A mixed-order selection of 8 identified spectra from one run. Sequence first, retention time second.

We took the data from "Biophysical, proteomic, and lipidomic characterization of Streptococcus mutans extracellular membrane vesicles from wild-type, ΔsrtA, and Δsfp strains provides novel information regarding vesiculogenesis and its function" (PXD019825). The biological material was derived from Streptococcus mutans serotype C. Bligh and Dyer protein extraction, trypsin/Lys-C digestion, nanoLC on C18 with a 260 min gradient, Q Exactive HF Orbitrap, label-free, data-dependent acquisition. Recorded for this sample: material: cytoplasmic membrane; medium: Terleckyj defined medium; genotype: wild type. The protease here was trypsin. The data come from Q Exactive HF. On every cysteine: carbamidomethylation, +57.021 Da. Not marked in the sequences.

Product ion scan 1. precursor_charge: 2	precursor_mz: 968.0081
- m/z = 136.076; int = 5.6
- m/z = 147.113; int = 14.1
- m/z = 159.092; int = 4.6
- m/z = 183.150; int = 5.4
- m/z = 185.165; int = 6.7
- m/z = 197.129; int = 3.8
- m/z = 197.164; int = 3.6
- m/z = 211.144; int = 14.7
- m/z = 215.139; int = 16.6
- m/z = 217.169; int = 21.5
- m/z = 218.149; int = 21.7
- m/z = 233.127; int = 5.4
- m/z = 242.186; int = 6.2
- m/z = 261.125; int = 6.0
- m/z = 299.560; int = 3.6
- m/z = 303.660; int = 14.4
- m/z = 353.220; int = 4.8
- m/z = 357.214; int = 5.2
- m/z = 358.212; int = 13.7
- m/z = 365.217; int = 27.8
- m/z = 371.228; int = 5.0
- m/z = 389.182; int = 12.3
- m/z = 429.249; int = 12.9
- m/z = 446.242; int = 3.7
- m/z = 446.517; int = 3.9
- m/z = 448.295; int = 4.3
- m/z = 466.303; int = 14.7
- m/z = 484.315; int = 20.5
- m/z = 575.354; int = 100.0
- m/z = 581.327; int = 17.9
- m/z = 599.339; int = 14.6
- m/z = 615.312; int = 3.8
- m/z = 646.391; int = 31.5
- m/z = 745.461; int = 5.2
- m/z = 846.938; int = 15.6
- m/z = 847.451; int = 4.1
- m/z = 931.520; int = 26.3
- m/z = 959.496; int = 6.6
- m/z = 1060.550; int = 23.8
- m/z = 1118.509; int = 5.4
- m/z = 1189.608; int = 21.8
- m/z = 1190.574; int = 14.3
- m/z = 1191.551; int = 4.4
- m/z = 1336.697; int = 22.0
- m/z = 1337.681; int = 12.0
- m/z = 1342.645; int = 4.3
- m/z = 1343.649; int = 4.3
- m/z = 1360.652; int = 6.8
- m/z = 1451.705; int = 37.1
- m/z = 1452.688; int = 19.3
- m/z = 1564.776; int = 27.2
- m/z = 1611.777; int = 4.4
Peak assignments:
| m/z | ion |
|---|---|
| 147.113 | y1 +K |
| 218.149 | y2 +A |
| 365.217 | y3 +F |
| 575.354 | y5 +PL |
| 646.391 | y6 +A |
| 745.461 | y7 +V |
| 931.520 | y9 +GE |
| 1060.550 | y10 +E |
| 1189.608 | y11 +E |
| 1451.705 | y13 +DF |
| 1564.776 | y14 +L |
| 846.938 | y15²⁺ +K |
| 371.228 | b3 +ELK |
| 484.315 | b4 +L |
| 599.339 | b5 +D |
| 1190.574 | b10 |
| 1360.652 | b12 +VA |
| 353.220 | b3-H2O |
| 466.303 | b4-H2O |
| 581.327 | b5-H2O |
| 1342.645 | b12-H2O |
| 1343.649 | b12-NH3 |
| 215.139 | a2 |
| 959.496 | p-NH3²⁺ |
| 183.150 | internal PL-CO |
| 211.144 | internal PL |
| 242.186 | internal LK |
| 357.214 | internal KLD |
| 358.212 | internal PLF |
| 429.249 | internal APLF |
Ranking:
* ELKLDFEEGEVAPLFAK	very strong, 99%
Elution time: 98.9 minutes

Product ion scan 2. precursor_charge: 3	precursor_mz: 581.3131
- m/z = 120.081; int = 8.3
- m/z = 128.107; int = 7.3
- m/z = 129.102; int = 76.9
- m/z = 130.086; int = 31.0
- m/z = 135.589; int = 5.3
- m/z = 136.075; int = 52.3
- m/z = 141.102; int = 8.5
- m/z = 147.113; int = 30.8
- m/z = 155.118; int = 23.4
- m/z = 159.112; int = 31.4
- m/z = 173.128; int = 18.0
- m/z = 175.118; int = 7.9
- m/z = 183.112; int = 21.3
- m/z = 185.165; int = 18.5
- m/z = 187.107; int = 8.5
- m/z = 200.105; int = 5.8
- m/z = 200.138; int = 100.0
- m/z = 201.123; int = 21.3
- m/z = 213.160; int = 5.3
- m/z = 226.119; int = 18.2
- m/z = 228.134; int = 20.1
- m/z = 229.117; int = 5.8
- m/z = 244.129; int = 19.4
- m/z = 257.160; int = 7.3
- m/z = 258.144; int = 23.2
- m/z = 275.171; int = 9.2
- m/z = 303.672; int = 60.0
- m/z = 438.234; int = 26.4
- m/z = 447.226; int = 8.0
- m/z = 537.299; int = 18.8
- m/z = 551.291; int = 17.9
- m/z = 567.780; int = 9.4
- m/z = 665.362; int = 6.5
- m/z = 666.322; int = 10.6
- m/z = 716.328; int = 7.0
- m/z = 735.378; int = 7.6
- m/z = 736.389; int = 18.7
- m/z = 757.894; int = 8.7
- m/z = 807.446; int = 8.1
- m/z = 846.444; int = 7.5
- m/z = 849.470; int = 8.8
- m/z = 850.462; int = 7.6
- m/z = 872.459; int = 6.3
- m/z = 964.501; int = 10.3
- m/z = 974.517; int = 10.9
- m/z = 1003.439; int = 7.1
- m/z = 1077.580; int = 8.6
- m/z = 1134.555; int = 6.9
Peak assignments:
| m/z | ion |
|---|---|
| 147.113 | y1 +K |
| 275.171 | y2 +Q |
| 438.234 | y3 +Y |
| 537.299 | y4 +V |
| 665.362 | y5 +Q |
| 736.389 | y6 +A |
| 849.470 | y7 +L |
| 964.501 | y8 +D |
| 551.291 | y9²⁺ +H |
| 757.894 | y13²⁺ |
| 228.134 | b2 +NI |
| 447.226 | b8²⁺ |
| 1077.580 | b10 +LA |
| 129.102 | y1-H2O |
| 130.086 | y1-NH3 |
| 257.160 | y2-H2O |
| 258.144 | y2-NH3 |
| 200.138 | a2 |
| 201.123 | internal ID-CO |
| 229.117 | internal ID |
| 244.129 | internal DK |
| 136.075 | imm Y |
Ranking:
* NIDKVAHDLAQVYQK	very strong, 99%
Elution time: 55.0 minutes

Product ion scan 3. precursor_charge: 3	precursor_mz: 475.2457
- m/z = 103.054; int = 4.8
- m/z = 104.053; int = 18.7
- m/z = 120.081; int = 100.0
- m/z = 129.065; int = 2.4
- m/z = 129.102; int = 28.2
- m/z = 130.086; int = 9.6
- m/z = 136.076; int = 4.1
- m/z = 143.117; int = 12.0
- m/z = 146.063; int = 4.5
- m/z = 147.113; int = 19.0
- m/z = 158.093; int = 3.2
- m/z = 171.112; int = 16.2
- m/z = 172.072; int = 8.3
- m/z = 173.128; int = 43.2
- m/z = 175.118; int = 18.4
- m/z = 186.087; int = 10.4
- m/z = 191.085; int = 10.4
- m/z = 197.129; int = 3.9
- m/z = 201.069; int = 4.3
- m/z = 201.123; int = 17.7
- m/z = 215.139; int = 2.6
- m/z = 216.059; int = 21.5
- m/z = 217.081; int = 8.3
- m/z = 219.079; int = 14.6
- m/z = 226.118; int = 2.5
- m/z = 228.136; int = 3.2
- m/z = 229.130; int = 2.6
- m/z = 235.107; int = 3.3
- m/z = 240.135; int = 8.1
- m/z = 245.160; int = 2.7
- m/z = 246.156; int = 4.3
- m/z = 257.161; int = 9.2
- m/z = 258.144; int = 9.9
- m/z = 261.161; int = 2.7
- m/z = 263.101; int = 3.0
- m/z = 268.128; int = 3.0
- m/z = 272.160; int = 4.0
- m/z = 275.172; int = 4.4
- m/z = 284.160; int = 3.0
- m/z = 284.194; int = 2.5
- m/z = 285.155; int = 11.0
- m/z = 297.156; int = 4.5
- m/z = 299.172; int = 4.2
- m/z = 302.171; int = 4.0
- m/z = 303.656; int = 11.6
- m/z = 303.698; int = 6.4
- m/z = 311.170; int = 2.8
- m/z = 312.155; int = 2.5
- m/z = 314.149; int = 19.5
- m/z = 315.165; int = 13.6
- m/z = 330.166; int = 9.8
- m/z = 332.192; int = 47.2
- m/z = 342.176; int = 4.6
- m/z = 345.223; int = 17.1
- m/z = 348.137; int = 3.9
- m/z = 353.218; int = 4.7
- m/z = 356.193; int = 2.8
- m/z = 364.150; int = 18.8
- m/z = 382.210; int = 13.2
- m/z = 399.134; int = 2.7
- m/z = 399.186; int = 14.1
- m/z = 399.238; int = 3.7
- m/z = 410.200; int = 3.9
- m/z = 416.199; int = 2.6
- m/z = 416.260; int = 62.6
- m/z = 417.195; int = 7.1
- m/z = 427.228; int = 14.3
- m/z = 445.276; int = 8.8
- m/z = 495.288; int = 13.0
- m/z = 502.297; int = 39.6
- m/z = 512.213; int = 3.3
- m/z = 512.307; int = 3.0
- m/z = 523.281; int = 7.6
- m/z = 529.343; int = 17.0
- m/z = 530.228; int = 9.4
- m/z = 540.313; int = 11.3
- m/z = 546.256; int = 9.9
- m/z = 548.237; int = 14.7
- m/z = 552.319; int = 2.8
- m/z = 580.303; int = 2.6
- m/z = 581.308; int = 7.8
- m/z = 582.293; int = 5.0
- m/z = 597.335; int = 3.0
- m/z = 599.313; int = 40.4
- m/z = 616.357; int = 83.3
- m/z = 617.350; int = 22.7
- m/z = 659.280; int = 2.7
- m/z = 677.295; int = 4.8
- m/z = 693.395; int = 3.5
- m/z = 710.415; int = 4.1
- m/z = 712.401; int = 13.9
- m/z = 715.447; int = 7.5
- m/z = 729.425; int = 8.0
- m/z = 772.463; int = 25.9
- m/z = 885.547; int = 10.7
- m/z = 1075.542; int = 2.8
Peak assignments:
| m/z | ion |
|---|---|
| 147.113 | y1 +K |
| 275.172 | y2 +Q |
| 332.192 | y3 +G |
| 445.276 | y4 +L |
| 502.297 | y5 +G |
| 729.425 | y7 +LN |
| 219.079 | b2 +MS |
| 548.237 | b5 +ITD |
| 129.102 | y1-H2O |
| 130.086 | y1-NH3 |
| 257.161 | y2-H2O |
| 258.144 | y2-NH3 |
| 315.165 | y3-NH3 |
| 599.313 | y6-NH3 |
| 712.401 | y7-NH3 |
| 1075.542 | y10-NH3 |
| 201.069 | b2-H2O |
| 314.149 | b3-H2O |
| 530.228 | b5-H2O |
| 677.295 | b6-H2O |
| 191.085 | a2 |
| 228.136 | internal GLG |
| 284.160 | internal SIT-H2O |
| 285.155 | internal LNG |
| 299.172 | internal LGQ |
| 302.171 | internal SIT |
| 312.155 | internal ITD-H2O |
| 330.166 | internal ITD |
| 342.176 | internal NGLG |
| 356.193 | internal GLGQ |
| 364.150 | internal TDF |
| 417.195 | internal SITD |
| 104.053 | imm M |
| 120.081 | imm F |
Ranking:
* MSITDFLNGLGQK	very strong, 99%
Elution time: 116.1 minutes

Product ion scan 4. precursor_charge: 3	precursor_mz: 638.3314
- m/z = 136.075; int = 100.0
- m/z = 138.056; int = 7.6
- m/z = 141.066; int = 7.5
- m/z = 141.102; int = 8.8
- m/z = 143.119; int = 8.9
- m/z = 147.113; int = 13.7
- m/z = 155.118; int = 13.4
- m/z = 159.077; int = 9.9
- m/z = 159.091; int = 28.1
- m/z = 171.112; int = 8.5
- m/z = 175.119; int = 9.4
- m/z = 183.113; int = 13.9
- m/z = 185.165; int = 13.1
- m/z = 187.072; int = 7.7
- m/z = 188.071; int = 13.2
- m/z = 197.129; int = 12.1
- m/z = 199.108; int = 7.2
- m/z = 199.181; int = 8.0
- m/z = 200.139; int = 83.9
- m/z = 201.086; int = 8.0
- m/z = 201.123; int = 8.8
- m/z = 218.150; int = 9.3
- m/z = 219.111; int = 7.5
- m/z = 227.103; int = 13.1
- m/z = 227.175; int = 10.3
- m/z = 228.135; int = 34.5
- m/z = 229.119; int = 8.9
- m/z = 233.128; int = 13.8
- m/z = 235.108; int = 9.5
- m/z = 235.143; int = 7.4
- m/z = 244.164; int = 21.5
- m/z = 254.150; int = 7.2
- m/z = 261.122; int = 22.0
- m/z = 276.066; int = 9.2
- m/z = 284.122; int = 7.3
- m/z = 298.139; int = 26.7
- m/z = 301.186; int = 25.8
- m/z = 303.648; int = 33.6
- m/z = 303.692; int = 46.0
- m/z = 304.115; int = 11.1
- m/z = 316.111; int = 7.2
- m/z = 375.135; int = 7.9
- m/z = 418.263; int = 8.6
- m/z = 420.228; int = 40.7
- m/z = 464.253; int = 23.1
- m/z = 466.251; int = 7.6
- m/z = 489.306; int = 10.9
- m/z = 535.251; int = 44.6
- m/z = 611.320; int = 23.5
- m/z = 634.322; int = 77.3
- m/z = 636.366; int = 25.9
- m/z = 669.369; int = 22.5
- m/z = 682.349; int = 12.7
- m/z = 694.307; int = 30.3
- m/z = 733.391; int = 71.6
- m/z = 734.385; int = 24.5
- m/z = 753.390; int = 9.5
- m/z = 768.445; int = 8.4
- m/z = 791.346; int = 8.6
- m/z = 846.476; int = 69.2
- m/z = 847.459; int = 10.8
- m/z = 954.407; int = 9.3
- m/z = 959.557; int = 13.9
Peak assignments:
| m/z | ion |
|---|---|
| 147.113 | y1 +K |
| 420.228 | y3 +CL |
| 535.251 | y4 +D |
| 634.322 | y5 +V |
| 733.391 | y6 +V |
| 846.476 | y7 +L |
| 959.557 | y8 +I |
| 228.135 | b2 +NI |
| 694.307 | b6 |
| 791.346 | b7 +P |
| 954.407 | b8 +Y |
| 200.139 | a2 |
| 301.186 | a3 |
| 199.181 | internal IL-CO |
| 227.175 | internal IL |
| 233.128 | internal YP-CO |
| 261.122 | internal YP |
| 276.066 | internal DC |
| 304.115 | internal TSD |
| 375.135 | internal VDC |
| 489.306 | internal YILV |
| 136.075 | imm Y |
Ranking:
* NITSDYPYILVVDCLK	very strong, 99%
Elution time: 113.5 minutes

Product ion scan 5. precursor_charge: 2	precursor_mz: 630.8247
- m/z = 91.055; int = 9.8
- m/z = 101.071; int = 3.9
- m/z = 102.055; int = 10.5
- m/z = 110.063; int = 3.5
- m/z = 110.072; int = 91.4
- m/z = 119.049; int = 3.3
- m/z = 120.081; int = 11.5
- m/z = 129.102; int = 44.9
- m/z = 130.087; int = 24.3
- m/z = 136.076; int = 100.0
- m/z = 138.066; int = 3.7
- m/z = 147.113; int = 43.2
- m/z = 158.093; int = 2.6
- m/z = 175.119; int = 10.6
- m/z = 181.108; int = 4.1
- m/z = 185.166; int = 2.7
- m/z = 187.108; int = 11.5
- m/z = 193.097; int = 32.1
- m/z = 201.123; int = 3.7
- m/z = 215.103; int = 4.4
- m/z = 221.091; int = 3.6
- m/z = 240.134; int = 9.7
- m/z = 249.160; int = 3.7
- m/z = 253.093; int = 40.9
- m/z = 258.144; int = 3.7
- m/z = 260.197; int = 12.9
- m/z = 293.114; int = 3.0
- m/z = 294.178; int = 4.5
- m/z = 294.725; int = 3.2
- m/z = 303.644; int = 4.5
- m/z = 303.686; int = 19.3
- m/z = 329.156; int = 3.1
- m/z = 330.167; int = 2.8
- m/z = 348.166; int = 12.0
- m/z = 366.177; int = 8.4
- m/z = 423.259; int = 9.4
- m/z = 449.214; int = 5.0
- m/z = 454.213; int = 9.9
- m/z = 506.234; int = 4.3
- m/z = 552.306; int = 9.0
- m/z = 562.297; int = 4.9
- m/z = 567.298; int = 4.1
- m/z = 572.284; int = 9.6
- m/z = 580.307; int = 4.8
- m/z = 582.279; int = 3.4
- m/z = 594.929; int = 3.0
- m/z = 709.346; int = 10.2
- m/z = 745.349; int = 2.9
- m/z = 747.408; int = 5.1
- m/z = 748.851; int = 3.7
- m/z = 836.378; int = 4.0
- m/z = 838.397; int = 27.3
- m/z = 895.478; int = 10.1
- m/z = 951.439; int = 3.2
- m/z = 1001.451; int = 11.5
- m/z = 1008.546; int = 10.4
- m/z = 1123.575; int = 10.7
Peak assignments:
| m/z | ion |
|---|---|
| 147.113 | y1 +K |
| 260.197 | y2 +L |
| 423.259 | y3 +Y |
| 552.306 | y4 +E |
| 895.478 | y7 +TLE |
| 1008.546 | y8 +L |
| 1123.575 | y9 +D |
| 562.297 | y9²⁺ |
| 253.093 | b2 +HD |
| 366.177 | b3 +L |
| 580.307 | b5 +TL |
| 709.346 | b6 +E |
| 838.397 | b7 +E |
| 1001.451 | b8 +Y |
| 129.102 | y1-H2O |
| 130.087 | y1-NH3 |
| 348.166 | b3-H2O |
| 449.214 | b4-H2O |
| 293.114 | internal EY |
| 330.167 | internal DLT |
| 102.055 | imm E |
| 110.072 | imm H |
| 136.076 | imm Y |
Ranking:
* HDLTLEEYLK	very strong, 99%
Elution time: 62.0 minutes

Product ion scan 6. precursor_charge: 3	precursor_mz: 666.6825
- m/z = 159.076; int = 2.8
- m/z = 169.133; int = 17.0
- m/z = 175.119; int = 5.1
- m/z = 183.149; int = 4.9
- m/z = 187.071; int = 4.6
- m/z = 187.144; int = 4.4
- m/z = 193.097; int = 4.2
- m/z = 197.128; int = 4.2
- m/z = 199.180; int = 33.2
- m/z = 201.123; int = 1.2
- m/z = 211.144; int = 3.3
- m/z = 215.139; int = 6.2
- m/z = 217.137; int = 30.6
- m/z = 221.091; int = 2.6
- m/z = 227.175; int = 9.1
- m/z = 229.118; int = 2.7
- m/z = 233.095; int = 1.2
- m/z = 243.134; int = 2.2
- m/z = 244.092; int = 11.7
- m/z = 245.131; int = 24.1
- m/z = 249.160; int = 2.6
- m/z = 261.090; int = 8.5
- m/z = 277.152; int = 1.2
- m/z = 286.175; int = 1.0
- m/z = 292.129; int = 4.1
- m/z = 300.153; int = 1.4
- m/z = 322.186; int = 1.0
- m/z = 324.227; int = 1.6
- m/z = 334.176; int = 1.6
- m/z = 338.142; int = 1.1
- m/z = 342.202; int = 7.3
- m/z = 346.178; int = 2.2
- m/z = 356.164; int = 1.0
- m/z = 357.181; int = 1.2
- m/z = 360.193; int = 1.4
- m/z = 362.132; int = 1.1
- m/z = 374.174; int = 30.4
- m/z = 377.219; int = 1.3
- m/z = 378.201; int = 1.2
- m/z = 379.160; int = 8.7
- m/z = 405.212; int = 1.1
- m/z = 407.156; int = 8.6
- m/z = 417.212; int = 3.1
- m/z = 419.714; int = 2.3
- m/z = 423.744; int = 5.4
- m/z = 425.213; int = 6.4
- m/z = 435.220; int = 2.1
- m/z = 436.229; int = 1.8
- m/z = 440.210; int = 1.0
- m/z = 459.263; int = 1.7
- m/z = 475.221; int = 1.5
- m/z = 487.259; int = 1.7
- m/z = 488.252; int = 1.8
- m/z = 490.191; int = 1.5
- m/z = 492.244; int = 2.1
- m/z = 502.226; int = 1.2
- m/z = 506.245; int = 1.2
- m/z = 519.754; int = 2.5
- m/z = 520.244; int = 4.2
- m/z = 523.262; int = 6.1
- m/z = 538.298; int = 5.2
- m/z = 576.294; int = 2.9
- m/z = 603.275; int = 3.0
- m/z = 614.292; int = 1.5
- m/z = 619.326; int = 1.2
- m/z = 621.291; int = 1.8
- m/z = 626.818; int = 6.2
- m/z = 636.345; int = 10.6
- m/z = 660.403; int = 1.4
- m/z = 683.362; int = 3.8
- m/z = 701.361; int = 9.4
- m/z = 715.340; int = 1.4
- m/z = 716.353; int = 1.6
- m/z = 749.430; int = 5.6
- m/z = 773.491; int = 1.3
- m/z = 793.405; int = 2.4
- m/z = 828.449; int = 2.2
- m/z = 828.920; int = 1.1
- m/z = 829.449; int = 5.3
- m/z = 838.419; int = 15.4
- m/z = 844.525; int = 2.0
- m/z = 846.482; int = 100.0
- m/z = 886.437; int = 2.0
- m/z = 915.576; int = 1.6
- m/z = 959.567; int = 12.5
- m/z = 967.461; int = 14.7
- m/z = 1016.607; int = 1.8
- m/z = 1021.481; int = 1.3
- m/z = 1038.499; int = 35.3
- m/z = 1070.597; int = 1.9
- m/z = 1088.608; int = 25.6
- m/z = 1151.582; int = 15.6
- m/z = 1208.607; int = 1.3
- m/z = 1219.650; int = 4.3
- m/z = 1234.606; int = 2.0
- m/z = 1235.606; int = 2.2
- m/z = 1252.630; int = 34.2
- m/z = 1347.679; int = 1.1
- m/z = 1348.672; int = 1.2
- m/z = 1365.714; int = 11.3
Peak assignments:
| m/z | ion |
|---|---|
| 175.119 | y1 +R |
| 425.213 | y3 +SY |
| 538.298 | y4 +I |
| 701.361 | y5 +Y |
| 838.419 | y6 +H |
| 419.714 | y6²⁺ |
| 967.461 | y7 +E |
| 1038.499 | y8 +A |
| 519.754 | y8²⁺ |
| 1151.582 | y9 +I |
| 576.294 | y9²⁺ |
| 1252.630 | y10 +T |
| 626.818 | y10²⁺ |
| 1365.714 | y11 +I |
| 683.362 | y11²⁺ |
| 793.405 | y13²⁺ +GY |
| 828.920 | y14²⁺ +A |
| 886.437 | y15²⁺ +D |
| 227.175 | b2 +LL |
| 342.202 | b3 +D |
| 1021.481 | y8-NH3 |
| 1235.606 | y10-NH3 |
| 829.449 | b8-H2O |
| 199.180 | a2 |
| 244.092 | internal DAG |
| 286.175 | internal TIA |
| 292.129 | internal AGY |
| 300.153 | internal LDA |
| 334.176 | internal GYI |
| 360.193 | internal YIT-H2O |
| 378.201 | internal YIT |
| 405.212 | internal AGYI |
| 407.156 | internal DAGY |
| 435.220 | internal GYIT |
Ranking:
* LLDAGYITIAEHYISYR	very strong, 99%
Elution time: 107.4 minutes

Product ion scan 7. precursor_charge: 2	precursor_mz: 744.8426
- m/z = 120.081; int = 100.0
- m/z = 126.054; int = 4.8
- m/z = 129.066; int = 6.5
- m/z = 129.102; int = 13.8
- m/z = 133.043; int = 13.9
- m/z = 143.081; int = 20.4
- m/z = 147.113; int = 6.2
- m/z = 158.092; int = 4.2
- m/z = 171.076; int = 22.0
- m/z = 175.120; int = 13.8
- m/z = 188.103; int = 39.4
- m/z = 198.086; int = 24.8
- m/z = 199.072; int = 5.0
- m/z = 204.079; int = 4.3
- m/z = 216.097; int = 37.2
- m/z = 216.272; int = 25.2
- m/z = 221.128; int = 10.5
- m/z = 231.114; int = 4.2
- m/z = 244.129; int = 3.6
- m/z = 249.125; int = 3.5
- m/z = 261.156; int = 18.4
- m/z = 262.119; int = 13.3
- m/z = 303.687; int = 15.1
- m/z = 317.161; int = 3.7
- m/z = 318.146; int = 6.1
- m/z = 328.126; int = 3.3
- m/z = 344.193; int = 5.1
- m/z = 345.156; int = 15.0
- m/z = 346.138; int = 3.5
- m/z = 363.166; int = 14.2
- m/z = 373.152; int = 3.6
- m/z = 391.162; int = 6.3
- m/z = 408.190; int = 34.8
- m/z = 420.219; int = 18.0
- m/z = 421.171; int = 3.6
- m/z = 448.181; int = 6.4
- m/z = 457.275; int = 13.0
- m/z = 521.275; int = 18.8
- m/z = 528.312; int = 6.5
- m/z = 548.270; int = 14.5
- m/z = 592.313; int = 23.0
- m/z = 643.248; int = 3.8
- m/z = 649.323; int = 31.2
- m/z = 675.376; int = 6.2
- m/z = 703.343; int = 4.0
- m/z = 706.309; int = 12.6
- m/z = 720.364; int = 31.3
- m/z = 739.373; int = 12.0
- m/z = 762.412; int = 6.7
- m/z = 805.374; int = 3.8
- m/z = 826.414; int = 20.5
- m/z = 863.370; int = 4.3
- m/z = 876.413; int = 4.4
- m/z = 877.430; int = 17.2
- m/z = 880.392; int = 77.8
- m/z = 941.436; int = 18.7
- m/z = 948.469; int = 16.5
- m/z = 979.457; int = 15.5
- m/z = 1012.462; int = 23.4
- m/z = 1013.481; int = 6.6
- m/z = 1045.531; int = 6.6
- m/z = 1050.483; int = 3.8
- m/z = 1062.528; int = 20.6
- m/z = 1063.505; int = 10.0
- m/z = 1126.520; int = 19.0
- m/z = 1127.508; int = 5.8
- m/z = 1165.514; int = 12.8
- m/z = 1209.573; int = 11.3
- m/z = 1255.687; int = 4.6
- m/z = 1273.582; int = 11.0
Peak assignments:
| m/z | ion |
|---|---|
| 147.113 | y1 +K |
| 261.156 | y2 +N |
| 408.190 | y3 +M[Oxidation] |
| 521.275 | y4 +L |
| 592.313 | y5 +A |
| 739.373 | y6 +F |
| 826.414 | y7 +S |
| 941.436 | y8 +D |
| 1126.520 | y10 +NA |
| 1273.582 | y11 +F |
| 216.097 | b2 +NT |
| 363.166 | b3 +F |
| 129.102 | y1-H2O |
| 244.129 | y2-NH3 |
| 344.193 | y3-CH4SO |
| 391.162 | y3-NH3 |
| 457.275 | y4-CH4SO |
| 528.312 | y5-CH4SO |
| 762.412 | y7-CH4SO |
| 198.086 | b2-H2O |
| 199.072 | b2-NH3 |
| 345.156 | b3-H2O |
| 346.138 | b3-NH3 |
| 188.103 | a2 |
| 221.128 | internal TF-CO |
| 231.114 | internal TF-H2O |
| 249.125 | internal TF |
| 262.119 | internal FN |
| 421.171 | internal ADSF |
| 448.181 | internal FNAD |
| 120.081 | imm F |
Ranking:
* NTFNADSFALM[Oxidation]NK	very strong, 99%
Elution time: 58.6 minutes

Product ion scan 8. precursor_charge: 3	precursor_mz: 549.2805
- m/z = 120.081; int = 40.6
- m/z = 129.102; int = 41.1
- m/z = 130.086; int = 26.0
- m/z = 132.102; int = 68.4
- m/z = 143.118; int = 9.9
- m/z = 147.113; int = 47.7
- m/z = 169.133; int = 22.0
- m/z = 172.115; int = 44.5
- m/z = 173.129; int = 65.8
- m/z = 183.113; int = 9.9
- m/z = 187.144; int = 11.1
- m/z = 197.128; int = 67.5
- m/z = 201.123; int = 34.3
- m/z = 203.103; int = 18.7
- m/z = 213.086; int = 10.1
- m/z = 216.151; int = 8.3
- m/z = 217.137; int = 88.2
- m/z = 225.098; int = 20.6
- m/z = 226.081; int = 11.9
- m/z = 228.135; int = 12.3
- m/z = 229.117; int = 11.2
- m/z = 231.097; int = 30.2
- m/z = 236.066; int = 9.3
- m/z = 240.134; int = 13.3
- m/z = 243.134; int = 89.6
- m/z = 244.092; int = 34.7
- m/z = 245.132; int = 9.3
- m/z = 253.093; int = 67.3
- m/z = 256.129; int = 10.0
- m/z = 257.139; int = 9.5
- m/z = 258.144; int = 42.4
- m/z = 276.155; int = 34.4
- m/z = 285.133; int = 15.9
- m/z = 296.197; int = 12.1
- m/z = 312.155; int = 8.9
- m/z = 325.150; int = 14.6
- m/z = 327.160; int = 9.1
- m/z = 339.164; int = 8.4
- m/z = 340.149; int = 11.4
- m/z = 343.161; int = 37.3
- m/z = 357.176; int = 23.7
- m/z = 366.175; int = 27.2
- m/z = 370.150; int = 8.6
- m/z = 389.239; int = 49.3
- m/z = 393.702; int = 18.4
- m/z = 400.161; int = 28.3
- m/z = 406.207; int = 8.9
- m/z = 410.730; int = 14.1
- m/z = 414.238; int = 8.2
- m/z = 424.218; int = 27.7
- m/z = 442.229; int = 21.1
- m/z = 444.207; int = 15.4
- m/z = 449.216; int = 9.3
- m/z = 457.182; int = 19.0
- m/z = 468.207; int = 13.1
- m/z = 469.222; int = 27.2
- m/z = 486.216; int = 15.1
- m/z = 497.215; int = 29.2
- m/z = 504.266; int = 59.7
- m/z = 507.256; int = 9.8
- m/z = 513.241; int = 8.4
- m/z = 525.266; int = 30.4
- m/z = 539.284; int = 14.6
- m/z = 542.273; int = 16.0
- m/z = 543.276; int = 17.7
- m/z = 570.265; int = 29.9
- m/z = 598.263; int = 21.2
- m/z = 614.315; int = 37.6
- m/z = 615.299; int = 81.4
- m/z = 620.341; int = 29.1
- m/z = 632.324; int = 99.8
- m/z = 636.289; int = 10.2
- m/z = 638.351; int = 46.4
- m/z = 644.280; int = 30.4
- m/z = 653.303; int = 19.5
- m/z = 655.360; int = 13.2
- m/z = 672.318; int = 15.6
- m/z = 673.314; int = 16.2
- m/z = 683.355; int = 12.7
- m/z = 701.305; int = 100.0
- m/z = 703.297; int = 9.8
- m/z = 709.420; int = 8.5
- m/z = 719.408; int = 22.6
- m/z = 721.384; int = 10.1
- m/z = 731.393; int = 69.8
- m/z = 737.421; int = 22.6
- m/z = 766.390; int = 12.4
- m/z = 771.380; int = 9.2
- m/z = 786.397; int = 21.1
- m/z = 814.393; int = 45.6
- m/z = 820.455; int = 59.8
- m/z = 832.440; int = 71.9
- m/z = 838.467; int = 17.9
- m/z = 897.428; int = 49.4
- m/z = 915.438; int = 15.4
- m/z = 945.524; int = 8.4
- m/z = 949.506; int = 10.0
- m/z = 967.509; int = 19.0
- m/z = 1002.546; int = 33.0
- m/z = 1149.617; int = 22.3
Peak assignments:
| m/z | ion |
|---|---|
| 147.113 | y1 +K |
| 276.155 | y2 +E |
| 389.239 | y3 +L |
| 504.266 | y4 +D |
| 632.324 | y5 +Q |
| 731.393 | y6 +V |
| 832.440 | y7 +T |
| 945.524 | y8 +I |
| 1002.546 | y9 +G |
| 1149.617 | y10 +F |
| 245.132 | b2 +MI |
| 497.215 | b4 +DH |
| 644.280 | b5 +F |
| 701.305 | b6 +G |
| 814.393 | b7 +I |
| 915.438 | b8 +T |
| 129.102 | y1-H2O |
| 130.086 | y1-NH3 |
| 258.144 | y2-H2O |
| 614.315 | y5-H2O |
| 615.299 | y5-NH3 |
| 897.428 | b8-H2O |
| 449.216 | b8-H2O²⁺ |
| 217.137 | a2 |
| 469.222 | a4 |
| 673.314 | a6 |
| 786.397 | a7 |
| 543.276 | p-H2O³⁺ |
| 173.129 | internal TV-CO |
| 183.113 | internal TV-H2O |
| 201.123 | internal TV |
| 225.098 | internal DH-CO |
| 228.135 | internal VQ |
| 229.117 | internal ID |
| 243.134 | internal LE |
| 244.092 | internal QD |
| 253.093 | internal DH |
| 257.139 | internal HF-CO |
| 285.133 | internal HF |
| 343.161 | internal VQD |
| 357.176 | internal QDL |
| 366.175 | internal IDH |
| 400.161 | internal DHF |
| 444.207 | internal TVQD |
| 457.182 | internal DHFG |
| 486.216 | internal QDLE |
| 513.241 | internal IDHF |
| 120.081 | imm F |
Ranking:
* MIDHFGITVQDLEK	very strong, 99%
Elution time: 74.0 minutes